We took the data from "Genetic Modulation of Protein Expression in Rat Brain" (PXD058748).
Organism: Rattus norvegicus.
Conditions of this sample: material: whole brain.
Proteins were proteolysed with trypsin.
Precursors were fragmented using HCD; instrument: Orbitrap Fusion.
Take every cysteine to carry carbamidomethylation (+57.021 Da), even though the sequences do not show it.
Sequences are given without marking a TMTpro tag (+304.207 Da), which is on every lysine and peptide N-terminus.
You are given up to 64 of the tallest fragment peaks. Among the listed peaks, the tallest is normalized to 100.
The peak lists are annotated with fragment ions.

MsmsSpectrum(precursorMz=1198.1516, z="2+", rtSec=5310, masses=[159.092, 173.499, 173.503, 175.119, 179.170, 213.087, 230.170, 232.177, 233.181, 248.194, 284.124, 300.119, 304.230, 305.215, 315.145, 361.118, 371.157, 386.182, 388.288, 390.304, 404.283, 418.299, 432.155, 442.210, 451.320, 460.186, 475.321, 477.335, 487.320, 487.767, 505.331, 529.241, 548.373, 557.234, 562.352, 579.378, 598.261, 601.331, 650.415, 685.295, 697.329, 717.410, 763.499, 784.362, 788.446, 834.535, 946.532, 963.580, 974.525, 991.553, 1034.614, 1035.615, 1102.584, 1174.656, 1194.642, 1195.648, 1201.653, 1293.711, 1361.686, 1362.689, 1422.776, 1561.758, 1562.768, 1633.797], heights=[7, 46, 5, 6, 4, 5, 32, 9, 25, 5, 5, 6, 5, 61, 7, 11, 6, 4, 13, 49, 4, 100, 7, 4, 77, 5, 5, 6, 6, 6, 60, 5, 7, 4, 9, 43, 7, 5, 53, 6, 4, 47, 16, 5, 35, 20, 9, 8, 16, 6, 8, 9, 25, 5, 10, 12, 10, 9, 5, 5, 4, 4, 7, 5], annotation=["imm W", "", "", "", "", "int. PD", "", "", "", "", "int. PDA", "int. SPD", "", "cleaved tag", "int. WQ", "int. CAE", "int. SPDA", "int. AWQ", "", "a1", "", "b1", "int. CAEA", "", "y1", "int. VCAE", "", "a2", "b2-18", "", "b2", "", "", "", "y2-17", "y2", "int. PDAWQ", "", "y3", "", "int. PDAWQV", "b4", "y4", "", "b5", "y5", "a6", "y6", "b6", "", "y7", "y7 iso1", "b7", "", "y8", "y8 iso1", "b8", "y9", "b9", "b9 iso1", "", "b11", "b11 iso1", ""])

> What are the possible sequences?
ISPDAWQVCAEALAQK (confidence 99%)

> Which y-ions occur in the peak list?
y1, y2, y3, y4, y5, y6, y7, y8 and y9.

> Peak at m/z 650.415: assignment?
Peak m/z 650.415 -> y3: the last 3 residues (AQK), charge 1+.

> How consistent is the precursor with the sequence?
Calculated m/z: 1198.1504; error: +1.0 ppm.